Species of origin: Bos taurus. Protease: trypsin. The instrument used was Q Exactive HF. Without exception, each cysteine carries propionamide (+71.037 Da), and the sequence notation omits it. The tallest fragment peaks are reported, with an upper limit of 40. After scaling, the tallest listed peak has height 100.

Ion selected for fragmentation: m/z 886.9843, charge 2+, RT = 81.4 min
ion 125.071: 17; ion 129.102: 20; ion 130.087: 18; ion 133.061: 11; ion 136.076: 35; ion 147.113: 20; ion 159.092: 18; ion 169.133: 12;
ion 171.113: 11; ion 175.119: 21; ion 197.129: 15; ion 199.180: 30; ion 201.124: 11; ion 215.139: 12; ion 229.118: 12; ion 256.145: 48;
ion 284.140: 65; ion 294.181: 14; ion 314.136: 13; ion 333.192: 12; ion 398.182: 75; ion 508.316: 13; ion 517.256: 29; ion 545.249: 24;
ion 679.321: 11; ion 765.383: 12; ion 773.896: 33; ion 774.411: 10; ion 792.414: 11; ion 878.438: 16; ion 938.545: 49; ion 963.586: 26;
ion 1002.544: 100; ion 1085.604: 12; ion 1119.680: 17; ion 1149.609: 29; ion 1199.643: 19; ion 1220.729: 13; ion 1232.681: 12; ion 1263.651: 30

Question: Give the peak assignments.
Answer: y1 = 147.113, y2 = 333.192, y5 = 679.321, y6 = 792.414, y8 = 1002.544, y9 = 1149.609, y10 = 1263.651, y12 2+ = 773.896, y1-H2O = 129.102, y1-NH3 = 130.087, y8-CH4SO = 938.545, y12-NH3 2+ = 765.383, a2 = 199.180, int(PWN) = 398.182, int(PWNF) = 545.249, immonium W = 159.092

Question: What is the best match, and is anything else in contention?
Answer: IIPWNFPLLM[Oxidation]QAWK
Match confidence: 0.99
Alternatives: nothing close